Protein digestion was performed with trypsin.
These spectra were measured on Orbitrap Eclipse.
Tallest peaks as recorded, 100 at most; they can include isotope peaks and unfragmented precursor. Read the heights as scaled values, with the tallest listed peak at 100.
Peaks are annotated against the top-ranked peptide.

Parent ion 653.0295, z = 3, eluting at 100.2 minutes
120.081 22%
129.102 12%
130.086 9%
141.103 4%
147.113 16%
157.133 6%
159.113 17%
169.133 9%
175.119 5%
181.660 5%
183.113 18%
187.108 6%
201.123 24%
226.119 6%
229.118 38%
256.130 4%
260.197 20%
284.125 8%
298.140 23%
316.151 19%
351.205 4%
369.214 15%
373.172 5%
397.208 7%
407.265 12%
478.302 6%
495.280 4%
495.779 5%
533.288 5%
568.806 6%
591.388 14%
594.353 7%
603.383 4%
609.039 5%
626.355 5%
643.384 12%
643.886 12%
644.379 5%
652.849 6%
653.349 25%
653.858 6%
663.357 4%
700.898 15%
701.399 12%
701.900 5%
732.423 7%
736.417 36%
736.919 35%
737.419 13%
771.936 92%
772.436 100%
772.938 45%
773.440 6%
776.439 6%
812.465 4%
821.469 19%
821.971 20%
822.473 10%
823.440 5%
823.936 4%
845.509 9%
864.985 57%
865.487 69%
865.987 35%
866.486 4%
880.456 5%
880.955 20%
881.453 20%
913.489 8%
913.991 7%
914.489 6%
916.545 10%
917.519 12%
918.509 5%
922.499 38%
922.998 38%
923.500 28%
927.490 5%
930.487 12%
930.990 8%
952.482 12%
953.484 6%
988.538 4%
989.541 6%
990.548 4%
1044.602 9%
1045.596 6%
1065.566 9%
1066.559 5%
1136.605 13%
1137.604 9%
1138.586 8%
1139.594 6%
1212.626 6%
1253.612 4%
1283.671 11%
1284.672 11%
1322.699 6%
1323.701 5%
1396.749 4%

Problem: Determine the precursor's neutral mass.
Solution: 1956.067 Da, obtained as 3 × (m/z − 1.00728).

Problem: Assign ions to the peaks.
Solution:
immonium F: 120.081
y1-18: 129.102
y1-17: 130.086
y1: 147.113
SV-28 internal: 159.113
SV internal: 187.108
a2: 201.123
b2: 229.118
y2: 260.197
b3-18: 298.140
b3: 316.151
DSVA internal: 373.172
b4-18: 397.208
y3: 407.265
y4: 478.302
y5: 591.388
y11^2: 643.384
y11^2 isotope: 643.886
y12^2: 700.898
y12^2 isotope: 701.399
y12^2 2nd isotope: 701.900
y13^2: 736.417
y13^2 isotope: 736.919
y13^2 2nd isotope: 737.419
y14^2: 771.936
y14^2 isotope: 772.436
y14^2 2nd isotope: 772.938
y14^2 3rd isotope: 773.440
y15-18^2: 812.465
y15^2: 821.469
y15^2 isotope: 821.971
y15^2 2nd isotope: 822.473
y16^2: 864.985
y16^2 isotope: 865.487
y16^2 2nd isotope: 865.987
y16^2 3rd isotope: 866.486
y17-18^2: 913.489
y17-18^2 isotope: 913.991
y17-18^2 2nd isotope: 914.489
y17^2: 922.499
y17^2 isotope: 922.998
y17^2 2nd isotope: 923.500

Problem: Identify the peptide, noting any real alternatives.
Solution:
1) LDSVAADVLRPNDIAFLK (0.99)
Apparently also in the isolation window: FNGAALETLLTR (2+), giving y1 175.119, y5 603.383, y6 732.423, y7 845.509, y8 916.545, y10 1044.602